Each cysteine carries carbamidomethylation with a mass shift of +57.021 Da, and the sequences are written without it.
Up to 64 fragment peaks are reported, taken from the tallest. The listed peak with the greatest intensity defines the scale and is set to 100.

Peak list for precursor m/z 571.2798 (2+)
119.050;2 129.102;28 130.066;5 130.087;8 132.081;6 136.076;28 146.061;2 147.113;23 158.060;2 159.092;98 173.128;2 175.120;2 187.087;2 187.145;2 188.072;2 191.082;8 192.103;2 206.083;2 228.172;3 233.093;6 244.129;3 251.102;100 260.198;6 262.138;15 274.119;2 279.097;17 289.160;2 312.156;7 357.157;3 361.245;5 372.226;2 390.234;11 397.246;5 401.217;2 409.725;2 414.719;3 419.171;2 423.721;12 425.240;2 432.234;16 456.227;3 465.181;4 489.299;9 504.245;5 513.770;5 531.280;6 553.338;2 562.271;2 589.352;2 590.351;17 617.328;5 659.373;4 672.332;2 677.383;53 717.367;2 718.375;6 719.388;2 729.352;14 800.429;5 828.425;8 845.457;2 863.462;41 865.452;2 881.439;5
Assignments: 147.113 is y1 +K | 262.138 is y2 +D | 390.234 is y3 +K | 489.299 is y4 +V | 590.351 is y5 +T | 677.383 is y6 +S | 863.462 is y7 +W | 432.234 is y7²⁺ | 513.770 is y8²⁺ +Y | 279.097 is b2 +DY | 465.181 is b3 +W | 129.102 is y1-H2O | 130.087 is y1-NH3 | 244.129 is y2-H2O | 372.226 is y3-H2O | 659.373 is y6-H2O | 845.457 is y7-H2O | 423.721 is y7-NH3²⁺ | 251.102 is a2 | 562.271 is precursor-H2O²⁺ | 228.172 is int(VK) | 274.119 is int(WS) | 136.076 is immonium Y | 159.092 is immonium W
Top hit: DYWSTVKDK
Match probability: 0.99
Other contenders: none
Mods: none | Molecular formula: C52H76N12O17 | Calculated monoisotopic mass: 1140.5451 Da | Precursor error: -0.1 ppm | Matched intensity: 77% | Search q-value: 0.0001 | Protein: Apolipoprotein C-III (EGK_06927, G7NC97) | Location: 90-98 | Taxon: Macaca mulatta | Measured neutral mass: 1140.545 Da | Order not fixed by the main ion series: none
Probably co-isolated: LRTEGDGVYTLNNEK (3+, m/z 570.29): 504.245 is y4 | 617.328 is y5 | 672.332 is b6 | 718.375 is y6 | 729.352 is b7 | 828.425 is b8 | 881.439 is y7

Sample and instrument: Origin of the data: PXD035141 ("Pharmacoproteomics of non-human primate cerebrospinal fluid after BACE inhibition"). Species: Macaca mulatta. Experimental condition: material: cerebrospinal fluid. Protein cleavage by trypsin. Run on Q Exactive, fragmented with HCD.